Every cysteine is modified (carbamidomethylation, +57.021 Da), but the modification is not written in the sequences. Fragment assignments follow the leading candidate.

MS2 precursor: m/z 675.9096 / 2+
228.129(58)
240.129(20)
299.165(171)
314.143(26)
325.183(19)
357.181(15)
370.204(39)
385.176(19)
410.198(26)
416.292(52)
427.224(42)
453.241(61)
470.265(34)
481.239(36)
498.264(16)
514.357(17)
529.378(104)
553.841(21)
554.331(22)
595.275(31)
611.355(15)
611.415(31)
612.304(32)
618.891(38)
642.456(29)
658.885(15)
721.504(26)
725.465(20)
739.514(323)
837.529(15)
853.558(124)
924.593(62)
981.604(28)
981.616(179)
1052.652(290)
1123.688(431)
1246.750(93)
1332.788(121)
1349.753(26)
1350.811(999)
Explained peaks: {"416.292": "y3", "529.378": "y4", "642.456": "y5", "739.514": "y6", "853.558": "y7", "924.593": "y8", "981.616": "y9", "1052.652": "y10", "1123.688": "y11", "618.891": "y12^2", "228.129": "b2", "299.165": "b3", "370.204": "b4", "427.224": "b5", "498.264": "b6", "612.304": "b7", "553.841": "y11-NH3^2", "410.198": "b5-NH3", "481.239": "b6-NH3", "595.275": "b7-NH3", "1350.811": "prec", "314.143": "internal AGAN", "325.183": "internal NPI"}
Sequence: NLAAGANPIILRK - 0.99
PTMs: none
Chemical formula: C60H107N19O16
Theoretical neutral mass: 1349.8143 Da
Matched intensity: 84%

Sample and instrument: Cleavage enzyme: trypsin.